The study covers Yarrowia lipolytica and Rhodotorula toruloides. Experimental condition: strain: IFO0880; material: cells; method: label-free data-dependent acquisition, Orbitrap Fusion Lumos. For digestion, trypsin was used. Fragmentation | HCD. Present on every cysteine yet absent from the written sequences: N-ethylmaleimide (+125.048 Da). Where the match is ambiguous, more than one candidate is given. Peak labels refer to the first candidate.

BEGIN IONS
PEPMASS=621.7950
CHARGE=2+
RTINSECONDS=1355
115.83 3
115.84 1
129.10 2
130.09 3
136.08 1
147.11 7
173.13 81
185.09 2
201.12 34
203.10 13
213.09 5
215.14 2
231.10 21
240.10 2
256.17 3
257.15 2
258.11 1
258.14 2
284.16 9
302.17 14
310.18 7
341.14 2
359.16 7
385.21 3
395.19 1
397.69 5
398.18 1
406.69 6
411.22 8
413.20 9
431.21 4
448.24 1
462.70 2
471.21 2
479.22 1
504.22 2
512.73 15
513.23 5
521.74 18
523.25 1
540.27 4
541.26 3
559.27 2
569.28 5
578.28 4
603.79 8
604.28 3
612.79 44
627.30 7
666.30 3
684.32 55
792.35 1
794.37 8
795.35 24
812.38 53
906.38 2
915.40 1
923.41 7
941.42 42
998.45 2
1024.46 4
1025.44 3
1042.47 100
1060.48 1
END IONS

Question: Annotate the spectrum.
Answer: [(147.11, "y1"), (310.18, "y2"), (411.22, "y3"), (540.27, "y4"), (627.30, "y5"), (684.32, "y6"), (812.38, "y7"), (406.69, "y7^2"), (941.42, "y8"), (471.21, "y8^2"), (1042.47, "y9"), (521.74, "y9^2"), (578.28, "y10^2"), (201.12, "b2"), (302.17, "b3"), (431.21, "b4"), (559.27, "b5"), (129.10, "y1-H2O"), (130.09, "y1-NH3"), (666.30, "y6-H2O"), (794.37, "y7-H2O"), (795.35, "y7-NH3"), (397.69, "y7-H2O^2"), (398.18, "y7-NH3^2"), (923.41, "y8-H2O"), (462.70, "y8-NH3^2"), (1024.46, "y9-H2O"), (1025.44, "y9-NH3"), (512.73, "y9-H2O^2"), (513.23, "y9-NH3^2"), (569.28, "y10-H2O^2"), (284.16, "b3-H2O"), (413.20, "b4-H2O"), (541.26, "b5-H2O"), (915.40, "b9-H2O"), (173.13, "a2"), (612.79, "precursor-H2O^2"), (203.10, "int. TE-CO"), (213.09, "int. TE-H2O"), (215.14, "int. LT"), (231.10, "int. TE"), (240.10, "int. EQ-H2O"), (258.11, "int. EQ"), (341.14, "int. TEQ-H2O"), (359.16, "int. TEQ"), (136.08, "imm Y")]

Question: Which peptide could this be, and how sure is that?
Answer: SLTEQGSETYK
Conf.: high, 99%

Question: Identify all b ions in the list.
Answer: b2, b3, b4 and b5.

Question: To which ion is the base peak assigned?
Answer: The ion at m/z 1042.47 is y9, corresponding to the last 9 residues (TEQGSETYK), charge 1+.